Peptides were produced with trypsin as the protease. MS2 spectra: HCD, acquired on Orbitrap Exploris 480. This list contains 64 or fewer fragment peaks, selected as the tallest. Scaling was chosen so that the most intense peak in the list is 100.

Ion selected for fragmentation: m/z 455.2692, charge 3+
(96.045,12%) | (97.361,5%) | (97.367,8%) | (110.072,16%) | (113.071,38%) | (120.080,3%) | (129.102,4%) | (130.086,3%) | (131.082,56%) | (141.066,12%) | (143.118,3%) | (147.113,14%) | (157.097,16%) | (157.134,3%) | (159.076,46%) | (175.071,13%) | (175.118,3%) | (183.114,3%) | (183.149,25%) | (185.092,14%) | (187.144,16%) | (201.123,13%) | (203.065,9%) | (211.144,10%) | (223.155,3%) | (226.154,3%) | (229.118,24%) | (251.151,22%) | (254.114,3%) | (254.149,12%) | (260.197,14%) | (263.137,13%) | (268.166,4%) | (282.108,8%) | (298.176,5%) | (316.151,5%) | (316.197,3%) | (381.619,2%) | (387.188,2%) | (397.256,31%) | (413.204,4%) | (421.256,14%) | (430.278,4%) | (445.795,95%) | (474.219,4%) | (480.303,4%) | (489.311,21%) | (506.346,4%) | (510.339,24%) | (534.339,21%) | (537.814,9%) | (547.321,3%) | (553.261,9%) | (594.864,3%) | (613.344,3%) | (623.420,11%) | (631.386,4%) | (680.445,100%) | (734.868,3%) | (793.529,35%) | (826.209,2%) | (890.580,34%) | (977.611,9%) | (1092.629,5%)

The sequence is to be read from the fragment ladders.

The uncharged mass of the precursor at m/z 455.2692 (3+) is 1362.786 Da.

From a start of water plus a proton (19.018), the y ions read from the C-terminal end:
y1 147.113: +128.095 = K
y2 260.197: +113.084 = L/I
y3 397.256: +137.059 = H
y4 510.339: +113.083 = L/I
y5 623.420: +113.081 = L/I
y6 680.445: +57.025 = G
y7 793.529: +113.084 = L/I
y8 890.580: +97.051 = P
y9 977.611: +87.031 = S
Delta (MH+ - last y): 386.18 = a gap, not read here

The b ions, taken from the N-terminus, build up from a proton (1.007):
b2 159.076: +158.069 = a gap that may be A + S, or G + T (this step gives no order)
b4 387.188: +228.112 = a gap that may be D + L/I, or E + V, or M + P (this step gives no order)
b5 474.219: +87.031 = S

That gives <gap 158.069><gap 228.112>SPLGLLHLK; these steps do not settle the rest. I and L are not distinguished.

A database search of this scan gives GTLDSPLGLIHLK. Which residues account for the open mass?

158.069: GT, 158.069 by calculation
228.112: LD, 228.111 by calculation
Total: 1362.787 Da calculated, 1362.786 Da from the precursor.

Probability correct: 0.99
Fragment assignments: 147.113 -> y1, 260.197 -> y2, 397.256 -> y3, 510.339 -> y4, 623.420 -> y5, 680.445 -> y6, 793.529 -> y7, 890.580 -> y8, 445.795 -> y8^2, 977.611 -> y9, 489.311 -> y9^2, 159.076 -> b2, 387.188 -> b4, 474.219 -> b5, 129.102 -> y1-18, 130.086 -> y1-17, 480.303 -> y9-18^2, 537.814 -> y10-18^2, 141.066 -> b2-18, 254.149 -> b3-18, 553.261 -> b6-18, 131.082 -> a2, 157.097 -> int SP-28, 175.071 -> int DS-28, 183.149 -> int PL-28, 185.092 -> int SP, 201.123 -> int LD-28, 203.065 -> int DS, 211.144 -> int PL, 223.155 -> int IH-28, 229.118 -> int LD, 251.151 -> int IH, 268.166 -> int PLG, 298.176 -> int SPL, 316.151 -> int LDS, 413.204 -> int LDSP, 421.256 -> int GLIH, 110.072 -> imm(H)